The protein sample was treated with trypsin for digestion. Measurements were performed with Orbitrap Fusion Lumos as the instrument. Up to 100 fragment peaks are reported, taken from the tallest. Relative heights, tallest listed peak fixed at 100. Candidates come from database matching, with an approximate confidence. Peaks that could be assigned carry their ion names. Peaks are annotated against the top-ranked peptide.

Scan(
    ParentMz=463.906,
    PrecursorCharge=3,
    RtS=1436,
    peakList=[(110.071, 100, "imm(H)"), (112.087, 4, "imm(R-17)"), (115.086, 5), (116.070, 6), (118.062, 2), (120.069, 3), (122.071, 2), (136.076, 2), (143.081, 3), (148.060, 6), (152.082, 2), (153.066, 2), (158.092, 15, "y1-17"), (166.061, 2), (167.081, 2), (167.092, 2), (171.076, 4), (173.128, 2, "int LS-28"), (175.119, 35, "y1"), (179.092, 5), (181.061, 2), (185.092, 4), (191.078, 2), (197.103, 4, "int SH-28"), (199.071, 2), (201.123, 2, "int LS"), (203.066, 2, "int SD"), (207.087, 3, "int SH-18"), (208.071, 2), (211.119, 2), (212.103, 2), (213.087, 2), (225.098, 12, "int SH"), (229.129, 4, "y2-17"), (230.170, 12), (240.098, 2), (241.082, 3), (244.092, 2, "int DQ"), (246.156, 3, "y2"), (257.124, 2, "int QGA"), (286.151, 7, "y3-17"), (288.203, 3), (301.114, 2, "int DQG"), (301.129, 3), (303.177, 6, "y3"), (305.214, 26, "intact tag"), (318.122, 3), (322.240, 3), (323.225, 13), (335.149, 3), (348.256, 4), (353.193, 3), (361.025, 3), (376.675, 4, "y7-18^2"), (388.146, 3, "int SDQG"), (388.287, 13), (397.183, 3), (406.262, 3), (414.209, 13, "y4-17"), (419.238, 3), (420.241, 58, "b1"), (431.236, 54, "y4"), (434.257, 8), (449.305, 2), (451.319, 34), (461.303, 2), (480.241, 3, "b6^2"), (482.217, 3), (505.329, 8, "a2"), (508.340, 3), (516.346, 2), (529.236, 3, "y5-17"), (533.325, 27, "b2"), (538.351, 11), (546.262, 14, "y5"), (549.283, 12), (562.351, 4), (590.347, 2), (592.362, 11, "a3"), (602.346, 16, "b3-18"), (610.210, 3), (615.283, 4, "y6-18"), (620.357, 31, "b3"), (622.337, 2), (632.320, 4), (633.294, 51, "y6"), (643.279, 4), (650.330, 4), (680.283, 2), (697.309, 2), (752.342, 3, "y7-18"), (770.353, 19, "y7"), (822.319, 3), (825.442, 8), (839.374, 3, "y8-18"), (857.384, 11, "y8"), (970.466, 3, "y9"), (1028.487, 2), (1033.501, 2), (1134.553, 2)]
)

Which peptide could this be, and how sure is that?
(tmtpro)-DLSHSDQGAR
Conf.: 99%

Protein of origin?
Beta-1,4-N-acetylgalactosaminyltransferase 3 (B4galnt3, Q6L8S8), residues 518 to 527.

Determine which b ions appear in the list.
b1, b2, b3 and b6.

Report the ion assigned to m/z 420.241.
m/z 420.241 corresponds to b1, i.e. the first residue (D), charge 1+.